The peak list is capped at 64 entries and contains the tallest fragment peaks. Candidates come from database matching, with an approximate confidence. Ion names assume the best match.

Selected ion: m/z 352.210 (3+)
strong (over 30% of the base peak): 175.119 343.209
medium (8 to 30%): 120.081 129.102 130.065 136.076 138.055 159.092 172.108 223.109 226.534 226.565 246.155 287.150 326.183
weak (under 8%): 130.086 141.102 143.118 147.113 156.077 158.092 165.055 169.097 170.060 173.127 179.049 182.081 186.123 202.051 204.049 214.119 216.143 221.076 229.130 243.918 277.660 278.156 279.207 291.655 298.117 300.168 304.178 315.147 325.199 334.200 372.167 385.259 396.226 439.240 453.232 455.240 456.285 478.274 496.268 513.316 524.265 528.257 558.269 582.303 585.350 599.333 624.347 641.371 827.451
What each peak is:
* 141.102 = internal PA-CO
* 158.092 = y1-NH3
* 159.092 = imm(W)
* 169.097 = internal PA
* 172.108 = y3²⁺
* 175.119 = y1
* 229.130 = y2-NH3
* 246.155 = y2
* 287.150 = internal WQ-CO
* 291.655 = b5-NH3²⁺
* 300.168 = b5²⁺
* 315.147 = internal WQ
* 325.199 = y3-H2O
* 326.183 = y3-NH3
* 343.209 = y3
* 372.167 = internal WQG
* 396.226 = internal QGLP
* 478.274 = y8²⁺
* 513.316 = y5
* 582.303 = b5-NH3
* 599.333 = b5
* 624.347 = y6-NH3
* 641.371 = y6
* 827.451 = y7
Candidate peptides: {"VKWQGLPAR": "99%"}
Molecular formula: C49H79N15O11 | Calculated monoisotopic mass: 1053.6083 Da | Share of listed intensity explained: 51% | Backbone bonds with an ion: 8 of 8 | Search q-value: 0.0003 | Source protein: Urocanate hydratase (hutU, A0ABX5QSJ1) | Protein positions: 394-402 | Organism: Fervidobacterium changbaicum | Precursor neutral mass: 1053.608 Da | Order not fixed by the main ion series: none

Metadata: In terms of species, the sample is from Fervidobacterium changbaicum. Recorded for this sample: strain: CBS-1; genome: CP026721. The proteins underwent trypsin digestion. The spectra were recorded on Orbitrap Exploris 480.